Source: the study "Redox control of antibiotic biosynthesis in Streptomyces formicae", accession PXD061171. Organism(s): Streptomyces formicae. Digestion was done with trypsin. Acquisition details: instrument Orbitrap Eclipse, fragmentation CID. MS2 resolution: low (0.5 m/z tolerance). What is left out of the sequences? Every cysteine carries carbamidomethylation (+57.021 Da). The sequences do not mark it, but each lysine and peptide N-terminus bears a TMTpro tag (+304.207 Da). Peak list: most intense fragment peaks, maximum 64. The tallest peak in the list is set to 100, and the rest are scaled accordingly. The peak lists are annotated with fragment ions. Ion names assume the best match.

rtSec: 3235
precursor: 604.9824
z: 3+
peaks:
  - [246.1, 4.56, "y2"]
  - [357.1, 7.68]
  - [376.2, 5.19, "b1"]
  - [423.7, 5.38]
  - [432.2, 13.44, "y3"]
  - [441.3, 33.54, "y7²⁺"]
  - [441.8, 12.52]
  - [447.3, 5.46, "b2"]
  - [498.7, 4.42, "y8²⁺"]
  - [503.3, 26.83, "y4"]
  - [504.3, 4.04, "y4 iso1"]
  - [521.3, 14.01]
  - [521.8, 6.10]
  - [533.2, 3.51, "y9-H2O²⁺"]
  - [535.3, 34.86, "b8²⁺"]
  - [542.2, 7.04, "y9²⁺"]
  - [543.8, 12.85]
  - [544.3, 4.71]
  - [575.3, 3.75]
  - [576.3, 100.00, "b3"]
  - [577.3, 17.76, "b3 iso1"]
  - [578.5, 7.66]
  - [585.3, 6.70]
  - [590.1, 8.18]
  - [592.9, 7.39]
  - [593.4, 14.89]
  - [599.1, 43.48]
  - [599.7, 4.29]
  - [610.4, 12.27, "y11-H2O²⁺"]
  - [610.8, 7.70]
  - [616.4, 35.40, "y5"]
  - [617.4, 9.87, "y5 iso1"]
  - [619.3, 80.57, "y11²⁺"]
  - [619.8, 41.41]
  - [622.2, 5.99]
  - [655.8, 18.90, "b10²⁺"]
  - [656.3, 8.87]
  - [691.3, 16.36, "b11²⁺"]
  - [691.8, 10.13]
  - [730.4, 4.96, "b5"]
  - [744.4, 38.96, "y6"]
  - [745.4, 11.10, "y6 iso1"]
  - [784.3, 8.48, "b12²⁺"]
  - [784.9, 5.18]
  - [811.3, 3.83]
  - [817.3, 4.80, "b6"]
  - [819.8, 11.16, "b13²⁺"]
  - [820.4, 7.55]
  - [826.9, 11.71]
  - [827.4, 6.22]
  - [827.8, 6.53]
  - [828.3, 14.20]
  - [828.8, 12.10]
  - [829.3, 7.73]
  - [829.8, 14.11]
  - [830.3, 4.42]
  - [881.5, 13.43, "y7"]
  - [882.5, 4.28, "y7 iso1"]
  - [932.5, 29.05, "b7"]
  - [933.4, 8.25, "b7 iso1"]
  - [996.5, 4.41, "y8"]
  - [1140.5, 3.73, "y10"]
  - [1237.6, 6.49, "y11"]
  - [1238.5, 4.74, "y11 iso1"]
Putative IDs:
  AAEPGSDHQLAWAR, confident, 99%
Theoretical neutral mass: 1811.9239 Da; Matched intensity: 64%; Protein match: Aminopeptidase N (KY5_2782, A0A291Q7N3); Precursor neutral mass: 1811.925 Da; Residues the ladder does not order: none